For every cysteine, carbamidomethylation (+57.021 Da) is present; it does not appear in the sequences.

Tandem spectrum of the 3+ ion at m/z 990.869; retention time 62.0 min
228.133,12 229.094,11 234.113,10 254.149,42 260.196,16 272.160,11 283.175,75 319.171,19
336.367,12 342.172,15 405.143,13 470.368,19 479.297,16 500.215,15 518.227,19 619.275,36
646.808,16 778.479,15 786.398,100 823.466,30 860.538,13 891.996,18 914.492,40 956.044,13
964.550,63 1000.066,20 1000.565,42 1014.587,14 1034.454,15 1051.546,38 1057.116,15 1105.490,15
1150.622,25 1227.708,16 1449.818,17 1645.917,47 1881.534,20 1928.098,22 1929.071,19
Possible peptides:
* LSAMDLNNLAPGKPVTVVVHKPNGEEIK | strong, 90%
Bonds covered: 10 of 27
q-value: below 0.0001
From protein: Aconitate hydratase A (acnA, A0A0K2G845)
Taxon: Nitrospira moscoviensis
Measured neutral mass: 2969.585 Da
Peak identities: 260.196 (y2) | 786.398 (y7) | 914.492 (y8) | 1051.546 (y9) | 1150.622 (y10) | 1645.917 (y15) | 823.466 (y15++) | 1928.098 (y18) | 964.550 (y18++) | 1000.066 (y19++) | 272.160 (b3) | 518.227 (b5) | 956.044 (y18-NH3++) | 254.149 (b3-H2O) | 500.215 (b5-H2O) | 228.133 (internal LN) | 229.094 (internal NN) | 283.175 (internal PGK) | 405.143 (internal SAMD) | 479.297 (internal PGKPV) | 1000.565 (y19++ iso1)

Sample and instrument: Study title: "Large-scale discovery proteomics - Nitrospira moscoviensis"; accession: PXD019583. Sample organism: Nitrospira moscoviensis. Recorded for this sample: run type: fraction series; strain: M-1; genome: NZ_CP011801.1; material: cells; medium: NOB mineral salts medium with nitrite; setting: membrane bioreactor, steady state; extract: soluble protein fraction, high pH reversed-phase fractionated; fraction: high pH fraction 8. Proteins were proteolysed with trypsin. Tandem mass spectra were obtained on Q Exactive.